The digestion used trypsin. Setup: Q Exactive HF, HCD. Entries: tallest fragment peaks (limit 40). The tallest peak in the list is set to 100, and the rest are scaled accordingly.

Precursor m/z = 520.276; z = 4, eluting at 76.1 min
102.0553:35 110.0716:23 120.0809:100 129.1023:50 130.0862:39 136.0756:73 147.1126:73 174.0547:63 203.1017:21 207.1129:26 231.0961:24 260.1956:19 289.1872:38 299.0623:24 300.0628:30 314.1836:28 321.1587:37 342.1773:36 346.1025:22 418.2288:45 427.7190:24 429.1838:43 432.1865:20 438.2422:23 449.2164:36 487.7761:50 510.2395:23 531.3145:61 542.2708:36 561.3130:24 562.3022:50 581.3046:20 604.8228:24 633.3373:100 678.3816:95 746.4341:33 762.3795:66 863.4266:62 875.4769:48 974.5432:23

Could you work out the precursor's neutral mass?
2077.075 Da [(m/z − 1.00728) × 4].

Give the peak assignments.
102.0553 = immonium E | 110.0716 = immonium H | 120.0809 = immonium F | 129.1023 = y1-H2O | 130.0862 = y1-NH3 | 136.0756 = immonium Y | 147.1126 = y1 | 260.1956 = y2 | 429.1838 = b3 | 438.2422 = y7²⁺ | 487.7761 = y8²⁺ | 542.2708 = b4 | 561.3130 = y9²⁺ | 604.8228 = y10²⁺ | 746.4341 = y6 | 875.4769 = y7 | 974.5432 = y8

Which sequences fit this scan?
YQHLITNSFVECNRLLK, very high
Probable co-eluting peptide: VNQIGSVTEAIQACK [z=3] - 321.1587 = y3 | 342.1773 = b3 | 449.2164 = y4 | 562.3022 = y5 | 633.3373 = y6 | 762.3795 = y7 | 863.4266 = y8